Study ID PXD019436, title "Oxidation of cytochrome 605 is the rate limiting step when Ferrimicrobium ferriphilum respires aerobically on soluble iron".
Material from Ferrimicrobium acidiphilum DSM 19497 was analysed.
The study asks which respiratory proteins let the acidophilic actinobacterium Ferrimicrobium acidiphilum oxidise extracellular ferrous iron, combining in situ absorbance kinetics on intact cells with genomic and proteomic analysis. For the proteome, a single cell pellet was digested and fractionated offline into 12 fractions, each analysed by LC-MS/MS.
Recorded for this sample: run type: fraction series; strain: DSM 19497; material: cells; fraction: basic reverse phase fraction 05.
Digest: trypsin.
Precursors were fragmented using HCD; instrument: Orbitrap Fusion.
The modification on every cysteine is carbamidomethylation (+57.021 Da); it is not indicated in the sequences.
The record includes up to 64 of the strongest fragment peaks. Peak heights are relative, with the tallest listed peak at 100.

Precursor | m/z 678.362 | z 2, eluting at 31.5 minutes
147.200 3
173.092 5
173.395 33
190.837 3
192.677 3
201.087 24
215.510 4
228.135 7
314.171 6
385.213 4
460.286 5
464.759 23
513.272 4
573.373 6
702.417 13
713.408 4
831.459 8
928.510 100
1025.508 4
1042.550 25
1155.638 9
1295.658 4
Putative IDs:
1. AELNPEEISVVR - 99%
Monoisotopic mass: 1354.7092 Da | Explained intensity: 79% | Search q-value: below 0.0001 | Protein: NAD-specific glutamate dehydrogenase (gdhB, A0A0D8FYP6) | Measured neutral mass: 1354.709 Da | Termini: one end was not made by the enzyme
Assignments:
- 173.092: a2+
- 201.087: b2+
- 228.135: LN internal
- 314.171: b3+
- 460.286: y4+
- 464.759: y8++
- 513.272: y9-NH3++
- 573.373: y5+
- 702.417: y6+
- 831.459: y7+
- 928.510: y8+
- 1042.550: y9+
- 1155.638: y10+